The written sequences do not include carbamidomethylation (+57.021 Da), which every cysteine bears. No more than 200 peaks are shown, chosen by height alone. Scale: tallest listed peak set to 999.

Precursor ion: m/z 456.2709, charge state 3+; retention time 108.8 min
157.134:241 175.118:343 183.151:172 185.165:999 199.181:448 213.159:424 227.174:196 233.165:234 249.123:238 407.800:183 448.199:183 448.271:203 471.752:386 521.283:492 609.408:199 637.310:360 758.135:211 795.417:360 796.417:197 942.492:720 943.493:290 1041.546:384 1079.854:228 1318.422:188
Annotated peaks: 795.417 -> y(6), 942.492 -> y(7), 471.752 -> y(7)^2, 1041.546 -> y(8), 521.283 -> y(8)^2, 213.159 -> b(2), 185.165 -> a(2), 199.181 -> int. LI-CO, 227.174 -> int. LI, 796.417 -> y(6) M+1, 943.493 -> y(7) M+1
Proposed peptides:
1. VLIVFYKDLEK 90%
Mods: none
Formula: C67H107N13O17
Theoretical neutral mass: 1365.7908 Da
Bonds covered: 4 of 10
Taxon: Aquifex aeolicus
Residues whose order the peaks leave open: V1-L2, Y6-K11

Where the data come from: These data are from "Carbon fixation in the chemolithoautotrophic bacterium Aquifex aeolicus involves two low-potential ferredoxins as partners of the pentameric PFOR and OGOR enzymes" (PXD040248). Organism of origin: Aquifex aeolicus. Experimental condition: strain: VF5; material: cells; medium: SME mineral medium with H2/CO2 and thiosulfate; time: late exponential phase; extract: soluble fraction. Protein cleavage by trypsin. Tandem mass spectra were obtained on Q Exactive by means of HCD fragmentation.